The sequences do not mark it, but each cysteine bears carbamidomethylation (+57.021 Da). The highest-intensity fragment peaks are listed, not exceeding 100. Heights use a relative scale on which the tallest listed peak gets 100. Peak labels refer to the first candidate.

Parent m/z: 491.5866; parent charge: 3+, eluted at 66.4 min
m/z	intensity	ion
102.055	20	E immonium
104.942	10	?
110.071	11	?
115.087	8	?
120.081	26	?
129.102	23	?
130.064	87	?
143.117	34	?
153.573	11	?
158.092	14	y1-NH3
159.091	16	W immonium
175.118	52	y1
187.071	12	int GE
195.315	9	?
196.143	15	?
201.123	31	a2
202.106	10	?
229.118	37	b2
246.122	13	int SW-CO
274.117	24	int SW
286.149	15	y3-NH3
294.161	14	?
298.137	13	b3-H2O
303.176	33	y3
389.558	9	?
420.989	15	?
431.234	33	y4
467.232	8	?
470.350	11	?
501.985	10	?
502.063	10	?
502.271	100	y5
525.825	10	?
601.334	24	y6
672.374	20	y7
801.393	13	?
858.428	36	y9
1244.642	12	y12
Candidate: VESWIGEAVAQGAR (prob. 99%)
Modified residues: none
Share of listed intensity explained: 59%
Bond coverage: 8 of 13
Source protein: NAD-dependent aldehyde dehydrogenase (NITMOv2_4299, A0A0K2GIB6)
Taxon: Nitrospira moscoviensis
Residues the ladder does not order: V1-E2, S3-I5, G6-E7, G12-A13

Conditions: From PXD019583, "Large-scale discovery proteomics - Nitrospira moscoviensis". Source organism: Nitrospira moscoviensis. Recorded for this sample: run type: fraction series; strain: M-1; genome: NZ_CP011801.1; material: cells; medium: NOB mineral salts medium with nitrite; setting: membrane bioreactor, steady state; extract: soluble protein fraction, high pH reversed-phase fractionated; fraction: high pH fraction 8. Protease for the digest: trypsin. Instrument = Q Exactive.